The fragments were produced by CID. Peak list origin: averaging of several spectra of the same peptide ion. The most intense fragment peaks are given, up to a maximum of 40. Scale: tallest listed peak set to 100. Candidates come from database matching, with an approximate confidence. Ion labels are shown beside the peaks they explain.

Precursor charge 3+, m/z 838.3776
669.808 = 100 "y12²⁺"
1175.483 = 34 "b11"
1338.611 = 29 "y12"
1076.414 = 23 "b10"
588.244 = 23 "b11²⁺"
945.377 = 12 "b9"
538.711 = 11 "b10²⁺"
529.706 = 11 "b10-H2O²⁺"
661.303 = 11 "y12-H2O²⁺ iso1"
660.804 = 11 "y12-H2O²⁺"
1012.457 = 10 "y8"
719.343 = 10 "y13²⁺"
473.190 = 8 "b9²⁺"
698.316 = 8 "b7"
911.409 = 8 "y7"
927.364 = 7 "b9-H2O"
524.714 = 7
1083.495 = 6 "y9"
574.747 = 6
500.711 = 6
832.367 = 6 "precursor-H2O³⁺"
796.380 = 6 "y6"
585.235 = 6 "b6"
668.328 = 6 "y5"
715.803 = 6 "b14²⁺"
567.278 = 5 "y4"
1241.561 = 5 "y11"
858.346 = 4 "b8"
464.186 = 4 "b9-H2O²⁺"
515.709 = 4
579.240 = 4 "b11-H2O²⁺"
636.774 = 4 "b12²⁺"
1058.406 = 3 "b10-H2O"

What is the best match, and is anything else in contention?
GHADGFIC(cam)SMVPGTATDQTQYTR (secure)